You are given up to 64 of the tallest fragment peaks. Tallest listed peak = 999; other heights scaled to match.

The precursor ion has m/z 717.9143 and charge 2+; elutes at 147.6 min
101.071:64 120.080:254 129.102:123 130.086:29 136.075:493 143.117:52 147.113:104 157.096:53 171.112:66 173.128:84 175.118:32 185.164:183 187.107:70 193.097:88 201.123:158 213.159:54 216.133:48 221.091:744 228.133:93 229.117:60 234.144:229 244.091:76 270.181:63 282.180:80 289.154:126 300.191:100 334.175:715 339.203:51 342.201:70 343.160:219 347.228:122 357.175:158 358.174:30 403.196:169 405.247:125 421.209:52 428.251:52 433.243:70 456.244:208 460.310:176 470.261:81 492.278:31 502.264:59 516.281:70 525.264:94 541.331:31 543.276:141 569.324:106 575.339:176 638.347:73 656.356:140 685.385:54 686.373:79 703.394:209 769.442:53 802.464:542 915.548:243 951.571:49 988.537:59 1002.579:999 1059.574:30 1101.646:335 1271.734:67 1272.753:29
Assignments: 147.113 [y(1) +K], 234.144 [y(2) +S], 347.228 [y(3) +I], 460.310 [y(4) +L], 575.339 [y(5) +D], 703.394 [y(6) +Q], 802.464 [y(7) +V], 915.548 [y(8) +I], 1002.579 [y(9) +S], 1101.646 [y(10) +V], 221.091 [b(2) +YG], 334.175 [b(3) +L], 433.243 [b(4) +V], 129.102 [y(1)-H2O], 130.086 [y(1)-NH3], 216.133 [y(2)-H2O], 685.385 [y(6)-H2O], 686.373 [y(6)-NH3], 502.264 [b(5)-H2O], 193.097 [a(2)], 405.247 [a(4)], 143.117 [internal GL-CO], 171.112 [internal GL], 173.128 [internal SI-CO], 185.164 [internal LV-CO], 187.107 [internal VS], 201.123 [internal SI], 213.159 [internal LV], 228.133 [internal VQ], 229.117 [internal DL], 244.091 [internal QD], 270.181 [internal GLV], 282.180 [internal LVS-H2O], 300.191 [internal LVS], 342.201 [internal DLI], 343.160 [internal VQD], 357.175 [internal QDL], 428.251 [internal SIVQ], 456.244 [internal IVQD], 470.261 [internal QDLI], 101.071 [Q immonium], 136.075 [Y immonium]
Leading candidate: YGLVSIVQDLISK
Chance of being right: 0.99
Modified residues: none | Molecular formula: C66H111N15O20 | Theoretical neutral mass: 1433.8130 Da | Matched intensity: 82% | Taxon: Mytilus edulis

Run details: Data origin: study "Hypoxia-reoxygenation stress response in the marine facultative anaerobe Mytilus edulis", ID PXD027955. Source species: Mytilus edulis. Recorded for this sample: material: digestive gland mitochondria; extract: phosphoprotein enrichment; treatment: normoxic control. Proteolytic enzyme: trypsin. The instrument in this experiment was Q Exactive.